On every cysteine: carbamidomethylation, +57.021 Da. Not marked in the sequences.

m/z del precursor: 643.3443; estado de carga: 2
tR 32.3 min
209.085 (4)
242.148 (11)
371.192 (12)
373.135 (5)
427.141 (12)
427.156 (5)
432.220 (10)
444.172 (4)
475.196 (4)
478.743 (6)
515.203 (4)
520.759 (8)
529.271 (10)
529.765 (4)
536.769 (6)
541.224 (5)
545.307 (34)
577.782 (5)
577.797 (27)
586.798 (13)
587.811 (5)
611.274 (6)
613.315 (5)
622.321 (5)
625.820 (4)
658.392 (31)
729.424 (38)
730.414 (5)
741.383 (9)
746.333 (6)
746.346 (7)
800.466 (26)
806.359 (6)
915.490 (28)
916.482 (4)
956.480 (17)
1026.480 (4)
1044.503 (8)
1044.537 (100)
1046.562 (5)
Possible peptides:
* IQEDAALIEQR	almost certain, 99%
PTMs: none | Calculated mass: 1284.6674 Da | Mass error: +5.2 ppm | Matched intensity: 70% | Species: Candidatus Lokiarchaeum
Matched peaks:
209.085 (4) ?
242.148 (11) b2+
371.192 (12) b3+
373.135 (5) internal QED
427.141 (12) ?
427.156 (5) ?
432.220 (10) y3+
444.172 (4) internal QEDA
475.196 (4) ?
478.743 (6) ?
515.203 (4) ?
520.759 (8) ?
529.271 (10) ?
529.765 (4) ?
536.769 (6) ?
541.224 (5) ?
545.307 (34) y4+
577.782 (5) ?
577.797 (27) y10-H2O++
586.798 (13) y10++
587.811 (5) ?
611.274 (6) b6-NH3+
613.315 (5) ?
622.321 (5) ?
625.820 (4) ?
658.392 (31) y5+
729.424 (38) y6+
730.414 (5) ?
741.383 (9) b7+
746.333 (6) ?
746.346 (7) ?
800.466 (26) y7+
806.359 (6) ?
915.490 (28) y8+
916.482 (4) ?
956.480 (17) ?
1026.480 (4) ?
1044.503 (8) ?
1044.537 (100) y9+
1046.562 (5) ?

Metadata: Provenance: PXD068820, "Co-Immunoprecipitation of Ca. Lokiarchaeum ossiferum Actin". Organism: Candidatus Lokiarchaeum ossiferum. Conditions of this sample: material: formaldehyde-crosslinked cell lysate; treatment: anti-Lokiactin antibody pull-down; extract: immunoprecipitation, on-bead digest. Proteolytic enzyme: trypsin. What were the spectra measured on? timsTOF HT.